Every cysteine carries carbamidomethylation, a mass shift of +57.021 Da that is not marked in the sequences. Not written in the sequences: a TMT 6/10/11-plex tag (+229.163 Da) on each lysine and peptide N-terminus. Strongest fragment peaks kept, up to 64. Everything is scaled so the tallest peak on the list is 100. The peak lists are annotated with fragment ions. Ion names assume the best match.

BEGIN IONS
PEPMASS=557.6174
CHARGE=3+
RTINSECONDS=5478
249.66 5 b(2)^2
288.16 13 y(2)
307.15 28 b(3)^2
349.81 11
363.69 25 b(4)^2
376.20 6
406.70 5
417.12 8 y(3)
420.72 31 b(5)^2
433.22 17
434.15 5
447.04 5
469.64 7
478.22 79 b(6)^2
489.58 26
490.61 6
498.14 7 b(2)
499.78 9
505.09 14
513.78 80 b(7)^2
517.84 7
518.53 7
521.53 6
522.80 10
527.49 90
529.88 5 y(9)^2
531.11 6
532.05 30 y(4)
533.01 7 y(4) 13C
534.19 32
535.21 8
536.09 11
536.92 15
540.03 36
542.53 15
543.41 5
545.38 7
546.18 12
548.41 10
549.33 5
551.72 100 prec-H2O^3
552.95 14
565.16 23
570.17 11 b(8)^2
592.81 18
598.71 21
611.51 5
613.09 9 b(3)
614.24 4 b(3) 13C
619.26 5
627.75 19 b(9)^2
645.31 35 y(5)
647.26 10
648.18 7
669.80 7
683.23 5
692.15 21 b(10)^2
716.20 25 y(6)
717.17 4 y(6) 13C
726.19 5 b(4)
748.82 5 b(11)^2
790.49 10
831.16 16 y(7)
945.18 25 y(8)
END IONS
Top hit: MHDLNDALDELR
Confidence: 0.99
PTMs: only the fixed ones
Elemental formula: C67[13C]4H116N19[15N]O24S
Mass error: +0.4 ppm
Matched intensity: 54%
Cleavages seen: 10 of 11
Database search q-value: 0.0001
Protein: Class E basic helix-loop-helix protein 22 (Bhlhe22, Q8C6A8)
Order not fixed by the main ion series: M1-H2

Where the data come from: The sample was taken from Mus musculus. Digestion enzyme: trypsin. MS/MS fragmentation: CID. MS2 resolution: low (0.5 m/z tolerance).